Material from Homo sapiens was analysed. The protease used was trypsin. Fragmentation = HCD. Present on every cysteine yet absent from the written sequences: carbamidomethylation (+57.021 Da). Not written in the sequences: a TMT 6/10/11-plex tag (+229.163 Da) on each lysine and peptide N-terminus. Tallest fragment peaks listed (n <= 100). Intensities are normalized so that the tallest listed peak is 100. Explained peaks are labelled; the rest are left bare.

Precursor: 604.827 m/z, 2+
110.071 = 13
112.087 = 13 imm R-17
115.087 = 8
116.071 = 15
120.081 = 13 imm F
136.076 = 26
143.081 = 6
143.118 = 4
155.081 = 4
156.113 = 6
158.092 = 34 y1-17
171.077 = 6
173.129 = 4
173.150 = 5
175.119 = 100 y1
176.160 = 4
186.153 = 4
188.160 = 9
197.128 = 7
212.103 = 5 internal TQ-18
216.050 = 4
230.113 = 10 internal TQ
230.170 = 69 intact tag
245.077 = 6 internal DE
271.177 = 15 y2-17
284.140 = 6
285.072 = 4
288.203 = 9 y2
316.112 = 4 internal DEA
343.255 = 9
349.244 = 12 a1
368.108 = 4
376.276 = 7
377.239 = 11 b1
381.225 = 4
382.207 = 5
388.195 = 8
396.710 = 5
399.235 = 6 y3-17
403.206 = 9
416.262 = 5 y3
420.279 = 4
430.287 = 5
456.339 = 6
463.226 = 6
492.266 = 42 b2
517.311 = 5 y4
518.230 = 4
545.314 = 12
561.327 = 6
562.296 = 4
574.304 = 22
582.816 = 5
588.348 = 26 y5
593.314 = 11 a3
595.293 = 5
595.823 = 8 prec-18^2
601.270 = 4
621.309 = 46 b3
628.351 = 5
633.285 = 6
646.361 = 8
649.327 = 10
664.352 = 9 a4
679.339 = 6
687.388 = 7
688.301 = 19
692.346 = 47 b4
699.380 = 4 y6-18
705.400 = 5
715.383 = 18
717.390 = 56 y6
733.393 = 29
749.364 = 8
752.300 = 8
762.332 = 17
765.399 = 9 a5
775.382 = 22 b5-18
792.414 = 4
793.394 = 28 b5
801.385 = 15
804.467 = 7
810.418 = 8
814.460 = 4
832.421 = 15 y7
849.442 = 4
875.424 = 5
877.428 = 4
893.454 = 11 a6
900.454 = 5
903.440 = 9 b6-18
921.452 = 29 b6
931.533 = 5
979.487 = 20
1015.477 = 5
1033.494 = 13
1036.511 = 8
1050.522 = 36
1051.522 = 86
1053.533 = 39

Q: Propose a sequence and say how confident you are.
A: FDEATQLR
Reliability: 0.99

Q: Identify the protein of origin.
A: ATP-dependent 6-phosphofructokinase, liver type (PFKL, P17858), residues 367 to 374.

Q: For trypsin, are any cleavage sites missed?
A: Zero.